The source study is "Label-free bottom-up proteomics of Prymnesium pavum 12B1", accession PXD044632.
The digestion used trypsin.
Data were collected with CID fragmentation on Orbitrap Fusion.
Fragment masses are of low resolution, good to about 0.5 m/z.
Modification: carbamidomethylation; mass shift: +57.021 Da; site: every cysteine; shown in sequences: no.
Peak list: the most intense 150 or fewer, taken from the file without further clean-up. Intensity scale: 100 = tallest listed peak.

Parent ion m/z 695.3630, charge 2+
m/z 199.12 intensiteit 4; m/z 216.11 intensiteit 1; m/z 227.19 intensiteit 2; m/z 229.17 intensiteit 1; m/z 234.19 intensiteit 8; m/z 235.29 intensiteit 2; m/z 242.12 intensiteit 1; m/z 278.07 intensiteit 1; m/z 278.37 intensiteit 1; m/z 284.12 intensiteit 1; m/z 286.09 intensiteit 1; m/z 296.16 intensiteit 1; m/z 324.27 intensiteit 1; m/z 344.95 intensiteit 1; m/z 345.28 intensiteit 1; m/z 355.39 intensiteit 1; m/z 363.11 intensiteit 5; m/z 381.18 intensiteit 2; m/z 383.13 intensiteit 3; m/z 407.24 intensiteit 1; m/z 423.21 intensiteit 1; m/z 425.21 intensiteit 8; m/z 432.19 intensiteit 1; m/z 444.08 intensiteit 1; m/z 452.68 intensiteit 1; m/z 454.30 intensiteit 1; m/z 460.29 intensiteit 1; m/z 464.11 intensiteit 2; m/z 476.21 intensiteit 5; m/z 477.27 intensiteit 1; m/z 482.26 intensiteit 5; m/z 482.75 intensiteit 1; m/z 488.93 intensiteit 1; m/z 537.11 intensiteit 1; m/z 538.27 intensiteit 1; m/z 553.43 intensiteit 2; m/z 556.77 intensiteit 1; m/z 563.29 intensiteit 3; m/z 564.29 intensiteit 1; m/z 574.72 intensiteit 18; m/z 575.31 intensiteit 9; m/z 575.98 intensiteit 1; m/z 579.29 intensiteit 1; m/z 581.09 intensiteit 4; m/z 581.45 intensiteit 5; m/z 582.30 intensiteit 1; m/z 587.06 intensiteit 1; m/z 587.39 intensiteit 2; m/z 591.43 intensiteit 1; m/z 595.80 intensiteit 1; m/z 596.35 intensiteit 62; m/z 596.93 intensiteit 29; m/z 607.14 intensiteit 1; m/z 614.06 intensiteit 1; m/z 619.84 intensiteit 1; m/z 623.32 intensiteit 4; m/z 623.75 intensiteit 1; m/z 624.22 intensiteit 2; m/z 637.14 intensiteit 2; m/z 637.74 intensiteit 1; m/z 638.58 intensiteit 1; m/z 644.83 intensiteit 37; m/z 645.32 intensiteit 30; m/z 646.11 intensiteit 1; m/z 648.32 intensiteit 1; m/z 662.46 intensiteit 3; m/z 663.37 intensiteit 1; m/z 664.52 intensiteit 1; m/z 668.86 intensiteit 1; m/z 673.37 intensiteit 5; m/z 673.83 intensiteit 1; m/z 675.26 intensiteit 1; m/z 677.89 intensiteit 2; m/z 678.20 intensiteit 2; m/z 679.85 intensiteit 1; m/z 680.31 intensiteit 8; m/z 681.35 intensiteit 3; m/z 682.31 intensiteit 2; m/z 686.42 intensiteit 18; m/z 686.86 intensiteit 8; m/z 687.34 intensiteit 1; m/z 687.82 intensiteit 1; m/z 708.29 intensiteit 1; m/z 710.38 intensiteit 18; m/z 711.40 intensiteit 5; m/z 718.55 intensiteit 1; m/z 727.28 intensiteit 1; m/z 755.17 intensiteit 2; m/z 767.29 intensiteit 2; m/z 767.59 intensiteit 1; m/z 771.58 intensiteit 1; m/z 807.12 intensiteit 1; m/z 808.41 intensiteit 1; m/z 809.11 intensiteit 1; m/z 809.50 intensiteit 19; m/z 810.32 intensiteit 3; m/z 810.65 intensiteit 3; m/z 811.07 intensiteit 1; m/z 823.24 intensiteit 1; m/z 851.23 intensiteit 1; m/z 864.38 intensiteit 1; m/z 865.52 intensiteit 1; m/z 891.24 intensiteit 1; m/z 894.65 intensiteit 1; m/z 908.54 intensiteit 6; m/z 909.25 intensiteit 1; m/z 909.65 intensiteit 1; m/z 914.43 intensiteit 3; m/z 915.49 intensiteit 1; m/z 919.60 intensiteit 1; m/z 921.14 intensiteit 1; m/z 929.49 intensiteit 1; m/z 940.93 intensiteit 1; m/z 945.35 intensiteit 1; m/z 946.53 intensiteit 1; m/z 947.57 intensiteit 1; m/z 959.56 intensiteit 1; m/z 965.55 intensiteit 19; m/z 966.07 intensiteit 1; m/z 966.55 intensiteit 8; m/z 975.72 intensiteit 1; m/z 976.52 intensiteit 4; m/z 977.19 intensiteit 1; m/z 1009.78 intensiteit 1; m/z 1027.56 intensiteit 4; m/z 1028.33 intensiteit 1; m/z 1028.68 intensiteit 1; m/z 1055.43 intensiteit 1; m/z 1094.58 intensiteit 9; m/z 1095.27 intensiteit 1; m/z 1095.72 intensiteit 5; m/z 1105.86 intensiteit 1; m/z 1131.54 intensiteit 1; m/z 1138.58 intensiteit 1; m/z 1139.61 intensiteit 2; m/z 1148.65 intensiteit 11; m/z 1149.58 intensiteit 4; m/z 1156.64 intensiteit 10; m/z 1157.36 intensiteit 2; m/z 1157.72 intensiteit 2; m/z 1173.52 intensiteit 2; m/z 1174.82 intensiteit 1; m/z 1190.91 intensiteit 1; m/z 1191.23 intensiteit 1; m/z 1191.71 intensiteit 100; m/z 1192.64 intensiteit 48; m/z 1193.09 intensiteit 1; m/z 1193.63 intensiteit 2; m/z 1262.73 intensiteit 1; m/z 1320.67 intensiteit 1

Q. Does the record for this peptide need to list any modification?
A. Negative.

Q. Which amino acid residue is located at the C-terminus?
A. Lysine, i.e. K.

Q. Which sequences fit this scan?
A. TPPEGVVSFLESK, near certain

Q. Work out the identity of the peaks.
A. b2 199.12, y2 234.19, y3 363.11, b4 425.21, y4 476.21, y4 M+1 477.27, b5 482.26, b6-H2O 563.29, b6-H2O M+1 564.29, b6 581.45, b6 M+1 582.30, y11++ 596.35, y5 623.32, y12++ 644.83, b7-H2O 662.46, b7-H2O M+1 663.37, b7 680.31, b7 M+1 681.35, precursor-H2O++ 686.42, y6 710.38, y6 M+1 711.40, y7 809.50, y7 M+1 810.32, y8 908.54, b9 914.43, b9 M+1 915.49, y9 965.55, b10 1027.56, y10 1094.58, b11-NH3 1139.61, b11 1156.64, y11 1191.71, y11 M+1 1192.64

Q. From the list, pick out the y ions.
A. y2, y3, y4, y5, y6, y7, y8, y9, y10, y11 and y12.

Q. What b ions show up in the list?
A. b2, b4, b5, b6, b7, b9, b10 and b11.